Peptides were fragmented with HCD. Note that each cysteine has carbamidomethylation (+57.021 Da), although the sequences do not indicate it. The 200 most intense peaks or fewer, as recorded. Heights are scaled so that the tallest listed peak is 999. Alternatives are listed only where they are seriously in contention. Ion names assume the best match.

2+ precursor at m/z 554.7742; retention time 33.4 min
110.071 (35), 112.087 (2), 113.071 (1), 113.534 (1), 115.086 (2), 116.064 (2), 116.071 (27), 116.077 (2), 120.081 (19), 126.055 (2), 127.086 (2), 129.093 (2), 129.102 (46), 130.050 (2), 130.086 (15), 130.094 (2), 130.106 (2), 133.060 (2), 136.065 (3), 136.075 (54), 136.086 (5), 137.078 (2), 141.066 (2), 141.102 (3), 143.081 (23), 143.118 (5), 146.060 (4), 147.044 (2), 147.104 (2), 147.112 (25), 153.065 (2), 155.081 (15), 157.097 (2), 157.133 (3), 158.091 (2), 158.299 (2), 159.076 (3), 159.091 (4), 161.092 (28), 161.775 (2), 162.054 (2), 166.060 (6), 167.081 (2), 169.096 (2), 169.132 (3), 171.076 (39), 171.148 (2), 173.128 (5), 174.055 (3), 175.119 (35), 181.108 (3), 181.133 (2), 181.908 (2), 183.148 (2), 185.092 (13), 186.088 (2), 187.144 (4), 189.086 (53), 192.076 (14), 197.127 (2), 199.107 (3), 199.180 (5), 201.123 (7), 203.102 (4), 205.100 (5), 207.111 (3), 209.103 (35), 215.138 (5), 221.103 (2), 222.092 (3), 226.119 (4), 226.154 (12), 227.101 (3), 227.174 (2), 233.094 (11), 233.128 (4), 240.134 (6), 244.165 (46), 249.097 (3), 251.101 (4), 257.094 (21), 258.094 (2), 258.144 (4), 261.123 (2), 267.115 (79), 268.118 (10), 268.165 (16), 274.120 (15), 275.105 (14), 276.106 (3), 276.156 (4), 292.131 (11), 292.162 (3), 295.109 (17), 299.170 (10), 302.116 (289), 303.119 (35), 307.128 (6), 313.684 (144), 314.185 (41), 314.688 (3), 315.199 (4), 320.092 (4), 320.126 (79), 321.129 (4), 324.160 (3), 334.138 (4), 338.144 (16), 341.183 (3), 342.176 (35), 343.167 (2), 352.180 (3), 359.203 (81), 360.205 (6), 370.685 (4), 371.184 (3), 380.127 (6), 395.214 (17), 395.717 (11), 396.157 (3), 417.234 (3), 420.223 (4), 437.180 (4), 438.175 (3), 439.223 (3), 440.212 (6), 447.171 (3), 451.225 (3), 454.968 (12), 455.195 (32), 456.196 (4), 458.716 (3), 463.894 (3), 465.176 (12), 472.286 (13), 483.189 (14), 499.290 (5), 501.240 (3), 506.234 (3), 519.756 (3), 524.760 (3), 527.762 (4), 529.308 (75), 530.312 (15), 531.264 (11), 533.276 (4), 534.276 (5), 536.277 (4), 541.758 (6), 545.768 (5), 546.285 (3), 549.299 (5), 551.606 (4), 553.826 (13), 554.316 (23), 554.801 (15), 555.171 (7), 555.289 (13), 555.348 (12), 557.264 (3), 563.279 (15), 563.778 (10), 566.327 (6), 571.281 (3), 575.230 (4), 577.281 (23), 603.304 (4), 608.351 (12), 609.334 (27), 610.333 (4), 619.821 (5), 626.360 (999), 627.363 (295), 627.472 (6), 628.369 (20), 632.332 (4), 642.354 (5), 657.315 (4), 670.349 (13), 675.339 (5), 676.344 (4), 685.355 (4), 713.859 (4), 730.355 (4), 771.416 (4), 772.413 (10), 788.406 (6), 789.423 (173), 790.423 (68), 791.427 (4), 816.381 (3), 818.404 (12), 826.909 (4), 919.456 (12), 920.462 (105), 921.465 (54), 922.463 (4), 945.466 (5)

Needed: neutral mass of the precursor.
Subtract 1.00728 from the m/z and multiply the result by 2: 1107.534 Da.

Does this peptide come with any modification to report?
No, there is none to report.

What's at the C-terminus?
Arginine, i.e. R.

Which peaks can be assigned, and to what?
175.119 y1; 359.203 y3; 472.286 y4; 529.308 y5; 626.360 y6; 313.684 y6^2; 789.423 y7; 395.214 y7^2; 920.462 y8; 189.086 b2; 320.126 b3; 483.189 b4; 158.091 y1-NH3; 342.176 y3-NH3; 608.351 y6-H2O; 609.334 y6-NH3; 771.416 y7-H2O; 171.076 b2-H2O; 302.116 b3-H2O; 465.176 b4-H2O; 161.092 a2; 292.131 a3; 455.195 a4; 545.768 precursor-H2O^2; 127.086 internal PG-CO; 155.081 internal PG; 157.097 internal PS-CO; 167.081 internal PS-H2O; 185.092 internal PS; 205.100 internal TM-CO; 233.094 internal TM; 233.128 internal YP-CO; 261.123 internal YP; 267.115 internal MY-CO; 268.165 internal PGL; 295.109 internal MY; 396.157 internal TMY; 112.087 imm(R-NH3); 136.075 imm(Y); 137.078 imm(Y) isotope; 268.118 internal MY-CO isotope; 303.119 b3-H2O isotope; 314.185 y6^2 isotope; 314.688 y6^2 2nd isotope; 321.129 b3 isotope; 360.205 y3 isotope; 395.717 y7^2 isotope; 456.196 a4 isotope; 530.312 y5 isotope; 610.333 y6-NH3 isotope; 627.363 y6 isotope; 628.369 y6 2nd isotope; 790.423 y7 isotope; 791.427 y7 2nd isotope; 921.465 y8 isotope; 922.463 y8 2nd isotope

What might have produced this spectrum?
STMYPGLPSR
Confidence: almost certain